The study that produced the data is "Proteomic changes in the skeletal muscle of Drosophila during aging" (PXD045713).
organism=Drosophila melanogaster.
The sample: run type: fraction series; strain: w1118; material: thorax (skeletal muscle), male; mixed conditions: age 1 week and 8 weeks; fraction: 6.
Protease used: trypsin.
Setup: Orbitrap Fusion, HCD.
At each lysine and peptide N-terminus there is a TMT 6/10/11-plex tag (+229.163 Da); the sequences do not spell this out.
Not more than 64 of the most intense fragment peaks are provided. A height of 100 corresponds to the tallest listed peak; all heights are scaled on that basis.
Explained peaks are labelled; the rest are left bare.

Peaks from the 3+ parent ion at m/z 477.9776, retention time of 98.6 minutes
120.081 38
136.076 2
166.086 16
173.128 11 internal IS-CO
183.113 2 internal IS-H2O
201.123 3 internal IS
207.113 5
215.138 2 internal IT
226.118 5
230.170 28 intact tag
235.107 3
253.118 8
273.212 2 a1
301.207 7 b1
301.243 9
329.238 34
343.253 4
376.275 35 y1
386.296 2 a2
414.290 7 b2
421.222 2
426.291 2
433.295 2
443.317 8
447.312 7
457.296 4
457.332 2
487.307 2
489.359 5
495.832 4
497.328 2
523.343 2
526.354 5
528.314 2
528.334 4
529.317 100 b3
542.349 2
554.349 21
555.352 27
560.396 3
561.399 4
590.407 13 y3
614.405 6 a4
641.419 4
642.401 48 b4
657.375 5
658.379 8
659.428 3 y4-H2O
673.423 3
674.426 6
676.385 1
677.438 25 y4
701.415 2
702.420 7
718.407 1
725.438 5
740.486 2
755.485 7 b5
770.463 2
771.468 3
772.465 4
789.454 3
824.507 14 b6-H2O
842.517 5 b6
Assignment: AIDIISITK
Confidence in the match: near certain
Modifications: only the fixed ones; Formula: C60[13C]8H120N12[15N]2O18; Calculated mass: 1430.9114 Da; Precursor mass error: -0.3 ppm; Intensity explained: 52%; Cleavages seen: 7 of 8; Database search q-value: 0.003; From protein: Putative helicase Ski2 (tst, Q9BI21); Protein positions: 871-879; Protein's organism: Drosophila melanogaster; Neutral mass: 1430.911 Da; Order not fixed by the main ion series: I7-T8